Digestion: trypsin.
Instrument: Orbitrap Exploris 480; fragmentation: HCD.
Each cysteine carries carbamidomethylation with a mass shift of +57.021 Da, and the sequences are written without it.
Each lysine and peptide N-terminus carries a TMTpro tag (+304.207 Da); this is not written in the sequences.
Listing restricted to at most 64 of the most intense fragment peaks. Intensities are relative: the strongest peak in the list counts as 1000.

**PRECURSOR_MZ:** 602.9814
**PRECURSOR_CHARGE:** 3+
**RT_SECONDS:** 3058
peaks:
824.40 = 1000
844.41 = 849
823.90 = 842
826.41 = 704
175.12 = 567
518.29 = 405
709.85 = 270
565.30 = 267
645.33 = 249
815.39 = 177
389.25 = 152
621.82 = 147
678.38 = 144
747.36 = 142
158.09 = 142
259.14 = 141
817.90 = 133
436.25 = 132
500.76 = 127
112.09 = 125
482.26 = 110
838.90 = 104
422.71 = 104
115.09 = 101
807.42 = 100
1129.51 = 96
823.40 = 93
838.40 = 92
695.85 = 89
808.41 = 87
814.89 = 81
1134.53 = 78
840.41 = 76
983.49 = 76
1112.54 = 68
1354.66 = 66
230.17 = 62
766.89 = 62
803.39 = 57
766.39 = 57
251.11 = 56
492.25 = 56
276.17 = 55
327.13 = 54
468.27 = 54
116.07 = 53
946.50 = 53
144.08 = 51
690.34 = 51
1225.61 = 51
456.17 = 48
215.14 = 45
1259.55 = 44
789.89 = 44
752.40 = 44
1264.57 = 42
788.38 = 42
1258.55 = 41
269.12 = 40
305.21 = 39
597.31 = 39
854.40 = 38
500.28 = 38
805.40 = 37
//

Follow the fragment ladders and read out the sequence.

The 3+ precursor at m/z 602.9814 corresponds to a neutral mass of 1805.922 Da.

y ions: C-terminus first, starting mass water plus a proton (19.018):
y1 175.12: +156.10 = R
y2 276.17: +101.05 = T
y3 389.25: +113.08 = L/I
y4 518.29: +129.04 = E
y6 690.34: +172.05 = a gap (could be D + G, in either order)
y7 747.36: +57.02 = G
y8 844.41: +97.05 = P
MH+ exceeds the last y ion by 962.52, corresponding to unidentified residues

b-ion ladder, read starting at the N-terminus, from a single proton (1.007):
b1 436.25: +435.24 = M with the terminal +304.21
b2 565.30: +129.05 = E
b3 678.38: +113.08 = L/I
b4 807.42: +129.04 = E

Across the two ladders, b 807.42 to the complement of y 844.41: 156.11 = R

Reading, N- to C-terminus: MELERPG<172.05>ELTR (unresolved stretches are given as masses). Any L could be I.

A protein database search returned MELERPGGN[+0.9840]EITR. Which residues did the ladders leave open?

Gap 172.05 -> GN[+0.9840] (172.048)
Whole peptide: calculated 1805.927 Da, measured 1805.922.

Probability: 99%
Assigned peaks: y(8) 844.41, y(8)-H2O 826.41, y(1) 175.12, y(4) 518.29, b(10)++ 709.85, b(2) 565.30, b(9)++ 645.33, y(3) 389.25, y(11)++ 621.82, b(3) 678.38, y(7) 747.36, y(1)-NH3 158.09, y(2)-NH3 259.14, b(1) 436.25, y(9)++ 500.76, R-NH3 immonium 112.09, b(5)++ 482.26, y(8)++ 422.71, b(4) 807.42, b(12)-NH3++ 808.41, y(9)-NH3 983.49, y(10)-NH3 1112.54, y(12)-NH3 1354.66, b(11)++ iso1 766.89, b(11)++ 766.39, y(9)-NH3++ 492.25, y(2) 276.17, internal-PGGN[+0.9840] 327.13, b(5)-NH3 946.50, y(6) 690.34, y(11)-NH3 1225.61, internal-PGGN[+0.9840]E 456.17, internal-IT 215.14, tag ion 305.21, y(4)-H2O 500.28